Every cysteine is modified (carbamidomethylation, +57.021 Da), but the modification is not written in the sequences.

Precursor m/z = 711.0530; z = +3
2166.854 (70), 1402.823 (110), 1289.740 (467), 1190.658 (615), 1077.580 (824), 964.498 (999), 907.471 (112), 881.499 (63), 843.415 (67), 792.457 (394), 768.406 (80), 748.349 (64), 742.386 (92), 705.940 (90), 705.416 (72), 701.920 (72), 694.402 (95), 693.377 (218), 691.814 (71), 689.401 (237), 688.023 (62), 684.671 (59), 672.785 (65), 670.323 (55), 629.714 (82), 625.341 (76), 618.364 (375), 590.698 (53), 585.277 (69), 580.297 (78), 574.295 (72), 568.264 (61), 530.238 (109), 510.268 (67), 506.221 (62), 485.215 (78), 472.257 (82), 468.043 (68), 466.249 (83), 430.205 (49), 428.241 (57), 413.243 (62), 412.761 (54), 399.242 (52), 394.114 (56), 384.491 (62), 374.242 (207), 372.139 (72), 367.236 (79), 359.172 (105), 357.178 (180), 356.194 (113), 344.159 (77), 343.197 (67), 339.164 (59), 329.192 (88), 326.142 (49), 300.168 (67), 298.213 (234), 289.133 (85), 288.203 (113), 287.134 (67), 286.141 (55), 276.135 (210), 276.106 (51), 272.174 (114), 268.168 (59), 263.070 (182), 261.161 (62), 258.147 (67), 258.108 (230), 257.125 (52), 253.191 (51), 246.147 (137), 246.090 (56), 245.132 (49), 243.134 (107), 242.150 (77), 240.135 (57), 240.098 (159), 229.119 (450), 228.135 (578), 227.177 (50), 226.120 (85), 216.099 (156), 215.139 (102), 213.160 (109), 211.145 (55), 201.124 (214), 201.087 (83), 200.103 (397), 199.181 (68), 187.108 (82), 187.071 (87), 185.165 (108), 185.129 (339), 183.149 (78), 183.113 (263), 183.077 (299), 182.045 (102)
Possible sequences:
- AQSGAQWLVILGDVLNHGPR | 0.99
Molecular formula: C95H151N29O27
Precursor error: +1.8 ppm
Matched intensity: 38%
Bond coverage: 15 of 19
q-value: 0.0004
Termini: one end was not made by the enzyme
Residues whose order the peaks leave open: A1-Q2, A5-W7, P19-R20
Peak identities:
mz,ion
272.174,y2 +PR
329.192,y3 +G
466.249,y4 +H
580.297,y5 +N
693.377,y6 +L
792.457,y7 +V
907.471,y8 +D
964.498,y9 +G
1077.580,y10 +L
1190.658,y11 +I
1289.740,y12 +V
1402.823,y13 +L
701.920,y13^2
200.103,b2 +AQ
287.134,b3 +S
344.159,b4 +G
183.077,b2-NH3
326.142,b4-H2O
216.099,internal SGA
257.125,internal GAQ
286.141,internal LGD
399.242,internal WLV

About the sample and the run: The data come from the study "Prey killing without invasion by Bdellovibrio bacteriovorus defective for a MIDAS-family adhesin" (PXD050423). Urea denaturation, TCEP reduction, chloroacetamide alkylation, LysC and trypsin digestion, C18 stage-tip desalting; nanoLC (C18, 120 min gradient) on Q Exactive, DDA, HCD. Recorded for this sample: organism: Escherichia coli prey with Bdellovibrio bacteriovorus predator; strain: B. bacteriovorus HD100 Δbd0875 on E. coli S17-1; material: empty bdelloplasts enriched by Percoll gradient; genotype: predator deletion of bd0875 (MIDAS adhesin). The digest was prepared with trypsin. Instrument: Q Exactive; fragmentation: HCD.